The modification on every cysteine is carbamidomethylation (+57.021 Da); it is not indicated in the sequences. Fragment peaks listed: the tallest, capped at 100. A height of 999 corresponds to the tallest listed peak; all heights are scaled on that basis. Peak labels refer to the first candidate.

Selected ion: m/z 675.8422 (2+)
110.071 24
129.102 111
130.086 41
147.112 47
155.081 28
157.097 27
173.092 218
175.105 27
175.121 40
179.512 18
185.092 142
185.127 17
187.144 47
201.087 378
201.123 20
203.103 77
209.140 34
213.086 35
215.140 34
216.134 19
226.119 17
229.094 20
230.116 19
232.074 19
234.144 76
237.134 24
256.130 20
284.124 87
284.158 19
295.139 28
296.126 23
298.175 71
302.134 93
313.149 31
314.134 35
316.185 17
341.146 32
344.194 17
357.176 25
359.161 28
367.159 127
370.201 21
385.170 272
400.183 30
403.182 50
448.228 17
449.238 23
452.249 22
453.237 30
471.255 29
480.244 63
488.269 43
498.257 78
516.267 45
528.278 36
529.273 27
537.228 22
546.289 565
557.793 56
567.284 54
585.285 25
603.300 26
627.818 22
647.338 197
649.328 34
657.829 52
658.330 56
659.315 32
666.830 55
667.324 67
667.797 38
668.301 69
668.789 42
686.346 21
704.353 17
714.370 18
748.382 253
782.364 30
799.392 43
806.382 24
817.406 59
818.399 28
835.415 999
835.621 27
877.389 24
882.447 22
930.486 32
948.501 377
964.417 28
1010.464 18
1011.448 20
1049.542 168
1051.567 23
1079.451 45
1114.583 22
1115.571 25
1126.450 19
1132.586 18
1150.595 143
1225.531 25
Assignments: 129.102 [y1-H2O]; 130.086 [y1-NH3]; 147.112 [y1]; 157.097 [int(PS-CO)]; 173.092 [a2]; 185.092 [int(PS)]; 187.144 [int(TL-CO)]; 201.087 [b2]; 201.123 [int(LS)]; 203.103 [int(TT)]; 215.140 [int(TL)]; 216.134 [y2-H2O]; 234.144 [y2]; 284.124 [b3-H2O]; 295.139 [int(PSQ-H2O)]; 298.175 [int(TTL-H2O)]; 302.134 [b3]; 313.149 [int(PSQ)]; 316.185 [int(TTL)]; 344.194 [y3-H2O]; 385.170 [b4-H2O]; 400.183 [int(PSQS)]; 403.182 [b4]; 449.238 [y4]; 488.269 [a5]; 498.257 [b5-H2O]; 516.267 [b5]; 528.278 [y5-H2O]; 546.289 [y5]; 567.284 [y11-NH3(2+)]; 585.285 [b6-H2O]; 603.300 [b6]; 647.338 [y6]; 666.830 [precursor-H2O(2+)]; 667.324 [precursor-NH3(2+)]; 704.353 [b7]; 748.382 [y7]; 817.406 [y8-H2O]; 818.399 [y8-NH3]; 835.415 [y8]; 930.486 [y9-H2O]; 948.501 [y9]; 1049.542 [y10]; 1132.586 [y11-H2O]; 1150.595 [y11]
Hits:
1) AETTLSTTPSQSK - 0.99
PTMs: none; Theoretical neutral mass: 1349.6674 Da; Precursor mass error: +1.8 ppm; Bond coverage: 10 of 12; From protein: CXADR-like membrane protein (Clmp, Q8R373); Order not shown by the fragments: A1-E2, S10-Q11

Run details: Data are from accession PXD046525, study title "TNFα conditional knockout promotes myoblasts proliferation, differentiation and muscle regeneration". Organism of origin: Mus musculus. Conditions of this sample: material: primary myoblasts; genotype: floxed control (Tnf flox); time: 2 days differentiation; extract: cytoplasmic protein fraction. Peptides were generated by digestion with trypsin. The instrument in this experiment was Orbitrap Exploris 480; ions were fragmented by HCD.